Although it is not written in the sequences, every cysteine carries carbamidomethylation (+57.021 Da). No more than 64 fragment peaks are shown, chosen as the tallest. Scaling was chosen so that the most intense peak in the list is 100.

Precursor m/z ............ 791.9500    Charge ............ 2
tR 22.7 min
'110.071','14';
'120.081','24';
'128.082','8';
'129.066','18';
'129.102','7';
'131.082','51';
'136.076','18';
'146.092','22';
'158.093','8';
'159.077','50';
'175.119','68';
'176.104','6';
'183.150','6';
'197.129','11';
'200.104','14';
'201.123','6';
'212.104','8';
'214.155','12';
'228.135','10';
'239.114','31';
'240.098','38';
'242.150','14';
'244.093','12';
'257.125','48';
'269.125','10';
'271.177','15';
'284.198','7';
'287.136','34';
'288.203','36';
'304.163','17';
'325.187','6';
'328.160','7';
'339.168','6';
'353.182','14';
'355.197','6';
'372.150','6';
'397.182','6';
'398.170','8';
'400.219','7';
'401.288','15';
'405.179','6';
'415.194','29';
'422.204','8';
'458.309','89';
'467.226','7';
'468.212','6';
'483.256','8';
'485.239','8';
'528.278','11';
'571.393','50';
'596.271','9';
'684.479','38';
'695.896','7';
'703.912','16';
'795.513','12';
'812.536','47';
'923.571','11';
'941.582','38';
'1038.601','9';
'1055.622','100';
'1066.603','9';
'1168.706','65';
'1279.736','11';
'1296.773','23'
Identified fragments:
- a2, 131.082
- y1-NH3, 158.093
- b2, 159.077
- y1, 175.119
- int AQ, 200.104
- int QL-CO, 214.155
- int LN, 228.135
- int QL, 242.150
- int NE, 244.093
- int QQ, 257.125
- b3-H2O, 269.125
- y2-NH3, 271.177
- int LLG, 284.198
- b3, 287.136
- y2, 288.203
- int AQQ, 328.160
- int NEQ, 372.150
- b4-H2O, 397.182
- b4-NH3, 398.170
- y3, 401.288
- b4, 415.194
- y4, 458.309
- int QLNE, 485.239
- b5, 528.278
- y5, 571.393
- y6, 684.479
- y12-H2O++, 703.912
- y7-NH3, 795.513
- y7, 812.536
- y8-H2O, 923.571
- y8, 941.582
- y9-NH3, 1038.601
- y9, 1055.622
- y10, 1168.706
- y11-NH3, 1279.736
- y11, 1296.773
Peptide call: SAQQLNEQLLGLLR
How sure: firm
Formula: C68H119N21O22

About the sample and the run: Protease for the digest: trypsin. Instrument: Q Exactive; fragmentation: HCD.